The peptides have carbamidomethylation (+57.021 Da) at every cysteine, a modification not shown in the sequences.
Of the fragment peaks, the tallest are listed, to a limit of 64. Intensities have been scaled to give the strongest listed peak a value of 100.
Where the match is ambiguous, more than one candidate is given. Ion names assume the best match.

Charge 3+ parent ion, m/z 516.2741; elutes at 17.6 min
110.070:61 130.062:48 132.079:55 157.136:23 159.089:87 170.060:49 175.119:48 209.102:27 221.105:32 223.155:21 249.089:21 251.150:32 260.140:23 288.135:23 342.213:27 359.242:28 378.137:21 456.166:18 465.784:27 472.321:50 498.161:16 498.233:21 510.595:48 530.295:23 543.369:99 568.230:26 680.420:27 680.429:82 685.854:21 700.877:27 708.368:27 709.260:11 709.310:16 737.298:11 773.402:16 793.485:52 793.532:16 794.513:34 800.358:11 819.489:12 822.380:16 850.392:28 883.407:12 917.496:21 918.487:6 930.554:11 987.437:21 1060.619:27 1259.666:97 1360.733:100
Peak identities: y1 +R (175.119), y3 +AL (359.242), y4 +I (472.321), y5 +A (543.369), y6 +H (680.420), y8 +HL (930.554), y8(2+) (465.784), y11 +AEE (1259.666), y12 +T (1360.733), b2 +WT (288.135), y3-NH3 (342.213), a2 (260.140), p-NH3(3+) (510.595), int. HA (209.102), int. HL-CO (223.155), int. HL (251.150), H immonium (110.070), W immonium (159.089)
Best candidate: WTAEEHLHAIALR
Probability: 0.99
Also possible: none found
Monoisotopic mass: 1545.8052 Da
Precursor mass error: -3.1 ppm
Matched intensity: 50%
Backbone bonds with an ion: 8 of 12
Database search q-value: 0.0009
Precursor neutral mass: 1545.800 Da
Stretches of unproven order: A3-E5, H6-L7, A11-L12

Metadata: Conditions of this sample: organism: Mycobacterium bovis BCG; medium: Sauton medium; extract: SDS-PAGE gel band, in-gel trypsin digest. Protease for the digest: trypsin. Acquired on TripleTOF 5600.